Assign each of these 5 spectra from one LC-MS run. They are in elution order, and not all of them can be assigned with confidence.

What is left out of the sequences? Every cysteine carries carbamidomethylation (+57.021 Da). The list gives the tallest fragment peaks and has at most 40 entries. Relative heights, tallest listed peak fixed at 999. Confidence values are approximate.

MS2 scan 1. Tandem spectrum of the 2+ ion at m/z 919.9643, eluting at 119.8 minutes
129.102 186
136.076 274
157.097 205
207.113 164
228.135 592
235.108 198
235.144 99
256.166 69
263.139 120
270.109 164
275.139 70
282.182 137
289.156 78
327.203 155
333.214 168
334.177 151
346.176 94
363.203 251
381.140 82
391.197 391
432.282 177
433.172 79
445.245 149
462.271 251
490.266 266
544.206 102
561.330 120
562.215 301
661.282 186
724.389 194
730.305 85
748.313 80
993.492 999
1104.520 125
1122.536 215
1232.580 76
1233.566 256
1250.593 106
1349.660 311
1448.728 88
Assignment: GVAYVVQEPGDYEVSVK - 99%
PTMs: none; Protein: Filamin-A (FLNA, P21333)
Fragment assignments:
- y3, 333.214
- y4, 432.282
- y5, 561.330
- y6, 724.389
- y9, 993.492
- y10, 1122.536
- y11, 1250.593
- y12, 1349.660
- y13, 1448.728
- b2, 157.097
- b3, 228.135
- b4, 391.197
- b5, 490.266
- y10-H2O, 1104.520
- y11-H2O, 1232.580
- y11-NH3, 1233.566
- a2, 129.102
- a4, 363.203
- a5, 462.271
- AY-CO internal, 207.113
- AY internal, 235.108
- YV-CO internal, 235.144
- YV internal, 263.139
- PGD internal, 270.109
- VVQ internal, 327.203
- VAY internal, 334.177
- PGDY internal, 433.172
- PGDYE internal, 562.215
- PGDYEV internal, 661.282
- immonium Y, 136.076

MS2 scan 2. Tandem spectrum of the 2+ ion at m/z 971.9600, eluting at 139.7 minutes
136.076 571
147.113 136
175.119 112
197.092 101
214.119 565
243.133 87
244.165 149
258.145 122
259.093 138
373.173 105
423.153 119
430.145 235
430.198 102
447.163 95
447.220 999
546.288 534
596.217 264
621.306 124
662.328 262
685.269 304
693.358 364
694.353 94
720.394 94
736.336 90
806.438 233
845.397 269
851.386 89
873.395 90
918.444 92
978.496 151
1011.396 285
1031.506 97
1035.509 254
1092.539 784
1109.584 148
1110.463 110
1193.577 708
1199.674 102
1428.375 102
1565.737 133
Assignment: VNYGSDLTGGGDLFVGNEK selected as M+1 - 85% or VN[Deamidated]YGSDLTGGGDLFVGNEK - 5%
A deamidated peptide is hard to tell from a heavier isotope of the unmodified one.
PTMs: none; Protein: Keratin, type I cytoskeletal 20 (KRT20, P35900)
Fragment assignments (best match):
- y1, 147.113
- y4, 447.220
- y5, 546.288
- y6, 693.358
- y7, 806.438
- y9, 978.496
- y10, 1035.509
- y11, 1092.539
- y12, 1193.577
- y16, 1565.737
- b2, 214.119
- y2-H2O, 258.145
- y3-NH3, 373.173
- y4-NH3, 430.198
- b2-NH3, 197.092
- YGSD internal, 423.153
- immonium Y, 136.076

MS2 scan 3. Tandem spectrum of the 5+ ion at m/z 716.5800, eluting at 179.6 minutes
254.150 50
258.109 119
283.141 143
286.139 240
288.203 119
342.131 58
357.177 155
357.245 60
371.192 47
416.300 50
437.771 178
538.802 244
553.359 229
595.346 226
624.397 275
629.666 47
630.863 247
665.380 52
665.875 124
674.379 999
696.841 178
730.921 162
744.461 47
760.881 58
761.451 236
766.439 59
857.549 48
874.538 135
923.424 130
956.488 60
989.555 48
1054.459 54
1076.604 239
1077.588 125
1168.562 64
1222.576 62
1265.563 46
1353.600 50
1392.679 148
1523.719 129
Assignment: GKKVADALTNAVAHVDDMPNALSALSDLHAHKLR - 90%
PTMs: none; Protein: Hemoglobin subunit alpha (HBA1, P69905)
Fragment assignments:
- y2, 288.203
- y3, 416.300
- y4, 553.359
- y5, 624.397
- y6, 761.451
- y7, 874.538
- y7++, 437.771
- y8, 989.555
- y9, 1076.604
- y9++, 538.802
- y10++, 595.346
- y11++, 630.863
- y12++, 674.379
- y13++, 730.921
- y14++, 766.439
- y12-H2O++, 665.380
- y12-NH3++, 665.875
- ADA internal, 258.109
- PNA internal, 283.141
- VAD internal, 286.139
- VADA internal, 357.177
- ADAL internal, 371.192

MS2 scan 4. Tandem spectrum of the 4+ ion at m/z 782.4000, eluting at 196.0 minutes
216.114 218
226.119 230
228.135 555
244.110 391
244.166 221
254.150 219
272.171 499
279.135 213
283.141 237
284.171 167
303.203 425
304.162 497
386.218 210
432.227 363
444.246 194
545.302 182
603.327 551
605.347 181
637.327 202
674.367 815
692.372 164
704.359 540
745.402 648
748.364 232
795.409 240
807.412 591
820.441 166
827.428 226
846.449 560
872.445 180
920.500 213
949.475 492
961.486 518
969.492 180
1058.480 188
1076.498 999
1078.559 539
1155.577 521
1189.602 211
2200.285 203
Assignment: LNQKLGKIKTLGEDDPWLDDTAAWIER selected as M+1 - 45% or LNQ[Deamidated]KLGKIKTLGEDDPWLDDTAAWIER - 40%
A deamidated peptide is hard to tell from a heavier isotope of the unmodified one.
Protein: U4/U6.U5 tri-snRNP-associated protein 1 (SART1, O43290)
Fragment assignments (best match):
- y2, 304.162
- y4, 603.327
- y5, 674.367
- y6, 745.402
- y7, 846.449
- y8, 961.486
- y9, 1076.498
- y10, 1189.602
- b2, 228.135
- y9-H2O, 1058.480

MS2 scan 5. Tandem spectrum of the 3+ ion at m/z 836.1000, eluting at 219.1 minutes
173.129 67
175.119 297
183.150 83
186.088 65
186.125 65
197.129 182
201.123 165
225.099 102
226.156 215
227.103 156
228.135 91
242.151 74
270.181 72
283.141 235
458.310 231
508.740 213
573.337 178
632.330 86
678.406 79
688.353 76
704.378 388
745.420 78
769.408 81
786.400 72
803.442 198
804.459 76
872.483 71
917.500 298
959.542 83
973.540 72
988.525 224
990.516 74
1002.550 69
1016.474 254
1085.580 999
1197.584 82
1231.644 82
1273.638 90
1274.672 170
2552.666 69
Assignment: PKPVLNFYEAN[Deamidated]FPANVMDVIAR - 80% or PKPVLNFYEANFPANVMDVIAR selected as M+1 - 5%
A deamidated peptide is hard to tell from a heavier isotope of the unmodified one.
Protein: Probable ATP-dependent RNA helicase DDX5 (DDX5, P17844)
Fragment assignments (best match):
- y1, 175.119
- y4, 458.310
- y5, 573.337
- y6, 704.378
- y7, 803.442
- y9, 988.525
- y10, 1085.580
- b2, 226.156
- b8, 959.542
- b14-H2O++, 786.400
- b18-NH3++, 1016.474
- AN internal, 186.088
- PV internal, 197.129
- LN internal, 228.135
- PAN internal, 283.141

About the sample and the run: The material is from Homo sapiens. Recorded for this sample: material: colon mucosa biopsy (sigmoid); clinical group: ulcerative colitis (non-inflamed tissue); method: nanoLC C18, Q Exactive Plus, positive DDA, label-free. Acquired with HCD fragmentation.